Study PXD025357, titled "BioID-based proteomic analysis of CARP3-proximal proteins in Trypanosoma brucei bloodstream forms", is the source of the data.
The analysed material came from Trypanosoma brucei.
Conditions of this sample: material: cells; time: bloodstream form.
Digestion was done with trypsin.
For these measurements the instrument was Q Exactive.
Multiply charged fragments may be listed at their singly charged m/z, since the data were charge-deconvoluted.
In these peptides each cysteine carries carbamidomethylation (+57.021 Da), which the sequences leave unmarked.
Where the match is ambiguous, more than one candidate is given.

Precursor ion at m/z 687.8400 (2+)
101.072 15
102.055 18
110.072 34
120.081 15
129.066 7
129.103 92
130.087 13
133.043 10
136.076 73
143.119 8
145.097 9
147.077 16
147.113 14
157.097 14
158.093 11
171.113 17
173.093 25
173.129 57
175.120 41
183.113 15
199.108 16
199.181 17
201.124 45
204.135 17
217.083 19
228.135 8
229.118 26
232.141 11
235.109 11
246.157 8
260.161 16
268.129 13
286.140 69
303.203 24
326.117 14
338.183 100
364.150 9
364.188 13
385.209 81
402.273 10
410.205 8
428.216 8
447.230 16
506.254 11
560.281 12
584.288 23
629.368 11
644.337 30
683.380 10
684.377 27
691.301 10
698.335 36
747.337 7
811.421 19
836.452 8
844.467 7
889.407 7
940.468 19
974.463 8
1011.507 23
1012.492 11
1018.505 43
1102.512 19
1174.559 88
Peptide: SIYAEINHGTNR
Chance of being right: 0.99
Alternatives: -
Elemental formula: C58H91N19O20 | Monoisotopic mass: 1373.6688 Da | Precursor error: -2.4 ppm | Matched intensity: 39% | Cleavages seen: 9 of 11 | Taxon: Trypanosoma brucei | Observed mass: 1373.665 Da | Termini: one end was not made by the enzyme | Stretches of unproven order: G9-N11
Peak annotations:
* 175.120 = y1
* 447.230 = y4
* 584.288 = y5
* 698.335 = y6
* 811.421 = y7
* 940.468 = y8
* 1011.507 = y9
* 506.254 = y9(2+)
* 1174.559 = y10
* 644.337 = y11(2+)
* 201.124 = b2
* 364.188 = b3
* 158.093 = y1-NH3
* 183.113 = b2-H2O
* 173.129 = a2
* 364.150 = YAE internal
* 428.216 = AEIN internal
* 102.055 = Imm-E
* 110.072 = Imm-H
* 136.076 = Imm-Y